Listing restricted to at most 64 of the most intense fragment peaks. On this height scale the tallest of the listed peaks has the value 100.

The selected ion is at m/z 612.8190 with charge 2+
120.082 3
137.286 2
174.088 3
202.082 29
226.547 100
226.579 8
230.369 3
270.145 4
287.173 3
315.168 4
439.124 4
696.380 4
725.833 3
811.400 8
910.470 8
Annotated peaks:
  696.380 y_5
  811.400 y_6 +D
  910.470 y_7 +V
  202.082 b_2 +SN
  315.168 b_3 +I
  174.088 a_2
  287.173 a_3
Hits:
#1 SNIVDYC[Carbamidomethyl]ILK, probability 90%
Modified residues: carbamidomethylation on C7 | Elemental formula: C54H89N13O17S | Protein: Imidazolonepropionase (SAMN02745226_00719, A0A1M7SBW6) | Location: 131-140 | Species: Fervidobacterium gondwanense

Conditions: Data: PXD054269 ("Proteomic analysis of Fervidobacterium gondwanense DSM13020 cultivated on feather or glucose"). The sample analysed here came from Fervidobacterium gondwanense DSM 13020. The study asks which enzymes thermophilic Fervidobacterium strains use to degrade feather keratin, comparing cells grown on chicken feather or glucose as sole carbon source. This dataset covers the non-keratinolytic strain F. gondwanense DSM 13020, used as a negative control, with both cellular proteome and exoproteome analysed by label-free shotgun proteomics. The sample: strain: DSM 13020; genome: CP126501. The sample was digested using trypsin. Note that the instrument was Orbitrap Exploris 480.